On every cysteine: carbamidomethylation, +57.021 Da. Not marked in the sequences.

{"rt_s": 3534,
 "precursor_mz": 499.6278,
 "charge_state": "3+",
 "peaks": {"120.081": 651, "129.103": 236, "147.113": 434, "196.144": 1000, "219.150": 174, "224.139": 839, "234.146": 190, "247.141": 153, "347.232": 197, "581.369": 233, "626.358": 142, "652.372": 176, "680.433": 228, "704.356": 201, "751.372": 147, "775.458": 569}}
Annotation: 147.113 = y1 +K, 704.356 = y7, 581.369 = b5, 680.433 = b6 +V, 129.103 = y1-H2O
Candidate: KIEPIVLETANAAK
Assignment confidence: highly likely
PTMs: none; Formula: C67H117N17O21; Error: +0.4 ppm; Intensity explained: 24%; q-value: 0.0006; From protein: Ribosome-binding ATPase YchF (ychF, A0AAD3X3V4); Stretches of unproven order: K1-I5, E8-A13

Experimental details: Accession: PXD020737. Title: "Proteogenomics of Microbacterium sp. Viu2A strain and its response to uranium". Sample origin: Microbacterium sp. Recorded for this sample: strain: Viu2A. Protein cleavage by trypsin. MS instrument: Q Exactive HF.